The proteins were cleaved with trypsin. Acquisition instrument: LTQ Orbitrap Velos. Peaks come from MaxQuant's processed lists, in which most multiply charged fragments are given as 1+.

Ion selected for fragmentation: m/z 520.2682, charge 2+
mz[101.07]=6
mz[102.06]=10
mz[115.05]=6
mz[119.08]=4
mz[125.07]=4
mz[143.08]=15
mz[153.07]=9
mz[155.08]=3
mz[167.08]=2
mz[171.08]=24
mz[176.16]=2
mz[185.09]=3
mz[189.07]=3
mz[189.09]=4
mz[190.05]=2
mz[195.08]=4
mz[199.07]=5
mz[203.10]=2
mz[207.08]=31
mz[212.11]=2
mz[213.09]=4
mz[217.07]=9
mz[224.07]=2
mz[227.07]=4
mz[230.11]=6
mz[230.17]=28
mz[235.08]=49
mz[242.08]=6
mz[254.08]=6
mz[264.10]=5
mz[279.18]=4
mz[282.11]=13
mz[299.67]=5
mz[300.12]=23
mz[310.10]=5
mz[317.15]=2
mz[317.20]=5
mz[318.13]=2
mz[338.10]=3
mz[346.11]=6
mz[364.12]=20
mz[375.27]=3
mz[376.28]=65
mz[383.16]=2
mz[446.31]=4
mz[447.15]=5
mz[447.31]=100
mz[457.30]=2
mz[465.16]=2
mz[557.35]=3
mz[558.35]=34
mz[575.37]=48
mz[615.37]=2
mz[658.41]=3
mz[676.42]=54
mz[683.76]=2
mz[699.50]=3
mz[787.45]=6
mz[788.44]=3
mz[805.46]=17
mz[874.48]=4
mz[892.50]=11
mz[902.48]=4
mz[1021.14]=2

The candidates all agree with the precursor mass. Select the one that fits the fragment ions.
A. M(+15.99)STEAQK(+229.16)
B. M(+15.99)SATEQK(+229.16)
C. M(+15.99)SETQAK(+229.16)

C, namely M(+15.99)SETQAK(+229.16).

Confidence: 0.99
Assigned peaks: 101.07 Imm-Q | 102.06 Imm-E | 171.08 b2-CH4SO | 207.08 a2 | 212.11 int TQ-H2O | 217.07 b2-H2O | 230.11 int TQ | 230.17 cleaved tag | 235.08 b2 | 300.12 b3-CH4SO | 346.11 b3-H2O | 364.12 b3 | 376.28 y1 | 447.15 b4-H2O | 447.31 y2 | 465.16 b4 | 558.35 y3-NH3 | 575.37 y3 | 658.41 y4-H2O | 676.42 y4 | 787.45 y5-H2O | 788.44 y5-NH3 | 805.46 y5 | 874.48 y6-H2O | 892.50 y6